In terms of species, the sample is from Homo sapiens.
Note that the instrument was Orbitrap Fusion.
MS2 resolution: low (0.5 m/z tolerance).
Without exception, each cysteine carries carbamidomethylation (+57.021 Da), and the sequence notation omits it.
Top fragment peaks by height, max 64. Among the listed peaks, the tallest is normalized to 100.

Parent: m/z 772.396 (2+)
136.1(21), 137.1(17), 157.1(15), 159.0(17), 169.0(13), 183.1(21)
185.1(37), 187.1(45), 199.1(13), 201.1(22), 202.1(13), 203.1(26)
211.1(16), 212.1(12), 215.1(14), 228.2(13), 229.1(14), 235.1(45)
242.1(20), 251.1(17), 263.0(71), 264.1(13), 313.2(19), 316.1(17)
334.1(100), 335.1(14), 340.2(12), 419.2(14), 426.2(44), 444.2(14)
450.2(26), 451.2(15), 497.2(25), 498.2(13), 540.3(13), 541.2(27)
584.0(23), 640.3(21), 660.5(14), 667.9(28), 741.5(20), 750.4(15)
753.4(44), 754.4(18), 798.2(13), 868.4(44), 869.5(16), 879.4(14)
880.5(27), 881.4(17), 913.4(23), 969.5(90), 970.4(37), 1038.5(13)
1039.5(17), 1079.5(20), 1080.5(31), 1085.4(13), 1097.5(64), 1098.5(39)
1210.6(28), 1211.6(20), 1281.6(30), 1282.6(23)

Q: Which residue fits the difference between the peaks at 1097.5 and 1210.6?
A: The distance between the peaks is 113.1, which fits the residue mass of leucine or isoleucine (L/I), 113.1.

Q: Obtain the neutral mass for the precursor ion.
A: 1542.777 Da, which is the difference m/z − 1.00728 multiplied by 2.

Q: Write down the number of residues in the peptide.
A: The peptide is 13 residues long.

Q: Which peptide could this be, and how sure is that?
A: {"MMALQTDIVDLQR(+10.01)": "confident"}

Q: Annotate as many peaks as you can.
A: 185.1 y1 | 235.1 a2 | 263.0 b2 | 313.2 y2 | 316.1 b3-H2O | 334.1 b3 | 419.2 a4 | 426.2 y3 | 541.2 y4 | 640.3 y5 | 753.4 y6 | 754.4 y6 M+1 | 868.4 y7 | 869.5 y7 M+1 | 969.5 y8 | 970.4 y8 M+1 | 1079.5 y9-H2O | 1080.5 y9-NH3 | 1097.5 y9 | 1098.5 y9 M+1 | 1210.6 y10 | 1211.6 y10 M+1 | 1281.6 y11 | 1282.6 y11 M+1

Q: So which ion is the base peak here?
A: m/z 334.1 = b3; the first 3 residues (MMA), charge 1+.

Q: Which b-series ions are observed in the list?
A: b2 and b3.

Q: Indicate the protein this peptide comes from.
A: Inhibitor of nuclear factor kappa-B kinase subunit beta (IKBKB, O14920), residues 537 to 549.